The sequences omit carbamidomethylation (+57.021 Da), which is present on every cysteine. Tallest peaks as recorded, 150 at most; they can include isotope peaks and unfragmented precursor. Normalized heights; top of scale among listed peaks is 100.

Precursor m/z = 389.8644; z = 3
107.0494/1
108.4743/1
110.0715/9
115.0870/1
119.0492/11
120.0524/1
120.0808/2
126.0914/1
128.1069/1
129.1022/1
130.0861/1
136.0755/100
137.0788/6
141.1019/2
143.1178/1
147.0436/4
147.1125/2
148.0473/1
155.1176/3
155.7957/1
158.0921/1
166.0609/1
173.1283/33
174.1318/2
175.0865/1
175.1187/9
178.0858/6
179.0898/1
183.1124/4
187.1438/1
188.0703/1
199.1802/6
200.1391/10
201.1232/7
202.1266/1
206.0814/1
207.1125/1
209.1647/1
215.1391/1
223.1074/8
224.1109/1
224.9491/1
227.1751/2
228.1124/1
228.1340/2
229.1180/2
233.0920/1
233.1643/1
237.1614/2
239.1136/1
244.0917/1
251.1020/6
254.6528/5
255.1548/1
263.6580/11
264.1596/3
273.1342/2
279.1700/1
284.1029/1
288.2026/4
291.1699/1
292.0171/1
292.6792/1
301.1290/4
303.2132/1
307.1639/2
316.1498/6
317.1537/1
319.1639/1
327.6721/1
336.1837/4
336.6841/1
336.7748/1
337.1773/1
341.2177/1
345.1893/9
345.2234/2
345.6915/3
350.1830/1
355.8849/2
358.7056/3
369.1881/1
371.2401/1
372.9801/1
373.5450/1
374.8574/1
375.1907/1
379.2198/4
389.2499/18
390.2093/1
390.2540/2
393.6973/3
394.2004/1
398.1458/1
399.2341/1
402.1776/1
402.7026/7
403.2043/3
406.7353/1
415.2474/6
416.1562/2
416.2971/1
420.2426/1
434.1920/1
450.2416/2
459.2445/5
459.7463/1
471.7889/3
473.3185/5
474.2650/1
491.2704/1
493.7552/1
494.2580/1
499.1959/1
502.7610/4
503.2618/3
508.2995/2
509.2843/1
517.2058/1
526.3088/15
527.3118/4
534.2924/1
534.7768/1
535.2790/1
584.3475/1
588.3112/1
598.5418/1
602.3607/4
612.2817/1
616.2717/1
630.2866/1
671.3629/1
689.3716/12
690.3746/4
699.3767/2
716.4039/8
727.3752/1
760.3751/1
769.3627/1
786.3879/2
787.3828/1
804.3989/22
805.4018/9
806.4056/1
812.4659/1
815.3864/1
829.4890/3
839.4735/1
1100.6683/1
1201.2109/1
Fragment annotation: 175.1187 -> y1 +R; 288.2026 -> y2 +I; 526.3088 -> y4 +HT; 263.6580 -> y4^2; 689.3716 -> y5 +Y; 345.1893 -> y5^2; 804.3989 -> y6 +D; 402.7026 -> y6^2; 459.2445 -> y7^2 +L; 502.7610 -> y8^2 +S; 251.1020 -> b2 +YS; 158.0921 -> y1-NH3; 371.2401 -> y3-H2O; 508.2995 -> y4-H2O; 509.2843 -> y4-NH3; 254.6528 -> y4-H2O^2; 671.3629 -> y5-H2O; 336.1837 -> y5-H2O^2; 786.3879 -> y6-H2O; 393.6973 -> y6-H2O^2; 450.2416 -> y7-H2O^2; 493.7552 -> y8-H2O^2; 233.0920 -> b2-H2O; 223.1074 -> a2; 173.1283 -> internal-SL-CO; 183.1124 -> internal-SL-H2O; 187.1438 -> internal-TI-CO; 201.1232 -> internal-SL; 215.1391 -> internal-TI; 229.1180 -> internal-LD; 239.1136 -> internal-HT; 273.1342 -> internal-YH-CO; 301.1290 -> internal-YH; 316.1498 -> internal-SLD; 402.1776 -> internal-YHT; 416.1562 -> internal-DYH; 517.2058 -> internal-DYHT; 110.0715 -> immonium H; 136.0755 -> immonium Y; 137.0788 -> immonium Y isotope; 174.1318 -> internal-SL-CO isotope; 202.1266 -> internal-SL isotope; 224.1109 -> a2 isotope; 255.1548 -> y4-H2O^2 isotope; 264.1596 -> y4^2 isotope; 317.1537 -> internal-SLD isotope; 336.6841 -> y5-H2O^2 isotope; 345.6915 -> y5^2 isotope; 394.2004 -> y6-H2O^2 isotope; 403.2043 -> y6^2 isotope; 459.7463 -> y7^2 isotope; 494.2580 -> y8-H2O^2 isotope; 503.2618 -> y8^2 isotope; 527.3118 -> y4 isotope; 690.3746 -> y5 isotope; 805.4018 -> y6 isotope; 806.4056 -> y6 2nd isotope
ID: YSLDYHTIR [very high, 99%]
Modified residues: none | Elemental formula: C53H78N14O16 | Monoisotopic mass: 1166.5720 Da | Bonds covered: 7 of 8 | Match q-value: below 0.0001 | Neutral mass: 1166.571 Da | Stretches of unproven order: H6-T7

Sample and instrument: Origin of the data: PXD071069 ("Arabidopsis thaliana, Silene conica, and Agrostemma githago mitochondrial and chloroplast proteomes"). Recorded for this sample: organism: Arabidopsis thaliana; strain: Col-0; material: purified chloroplasts from rosette leaves; time: about 9 weeks after sowing; medium: potting mix, short day (10 h light); extract: PreOmics iST lysis, S-trap tryptic digest. The proteins were cleaved with trypsin. The mass spectrometer used was Q Exactive HF, with HCD as the fragmentation method.